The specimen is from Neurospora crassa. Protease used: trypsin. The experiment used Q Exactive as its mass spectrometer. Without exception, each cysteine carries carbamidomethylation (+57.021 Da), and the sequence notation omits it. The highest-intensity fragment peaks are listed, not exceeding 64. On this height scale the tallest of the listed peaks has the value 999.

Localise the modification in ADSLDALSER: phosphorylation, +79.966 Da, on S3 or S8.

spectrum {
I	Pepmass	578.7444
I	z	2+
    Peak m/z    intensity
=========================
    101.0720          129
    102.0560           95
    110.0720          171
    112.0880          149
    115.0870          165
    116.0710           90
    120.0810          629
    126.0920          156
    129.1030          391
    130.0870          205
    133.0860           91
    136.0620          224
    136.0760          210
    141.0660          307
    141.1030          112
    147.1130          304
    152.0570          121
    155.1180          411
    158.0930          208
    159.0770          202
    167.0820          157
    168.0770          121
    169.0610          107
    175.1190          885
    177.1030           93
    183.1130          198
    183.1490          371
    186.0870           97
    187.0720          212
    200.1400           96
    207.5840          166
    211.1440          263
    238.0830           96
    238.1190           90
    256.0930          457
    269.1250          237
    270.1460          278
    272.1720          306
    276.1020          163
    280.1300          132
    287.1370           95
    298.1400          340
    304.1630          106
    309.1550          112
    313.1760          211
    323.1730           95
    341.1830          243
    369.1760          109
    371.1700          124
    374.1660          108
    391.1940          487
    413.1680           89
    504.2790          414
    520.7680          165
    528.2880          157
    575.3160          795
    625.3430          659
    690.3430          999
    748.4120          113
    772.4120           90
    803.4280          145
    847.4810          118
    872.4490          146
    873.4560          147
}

Site = S3; peptide = ADS[+79.9663]LDALSER. y3 at 391.1940, y5 at 575.3160 and y6 at 690.3430 can be explained by S3 but not by S8.

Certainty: high
Marked peaks: imm E at 102.0560; imm R-NH3 at 112.0880; y1-NH3 at 158.0930; a2 at 159.0770; b2-H2O at 169.0610; y1 at 175.1190; b2 at 187.0720; b3-H3PO4 at 256.0930; y2-NH3 at 287.1370; y2 at 304.1630; b4-H3PO4 at 369.1760; y3-NH3 at 374.1660; y3 at 391.1940; y4 at 504.2790; y5 at 575.3160; y6 at 690.3430; y7 at 803.4280; y8-H3PO4 at 872.4490; y8-H3PO4 13C at 873.4560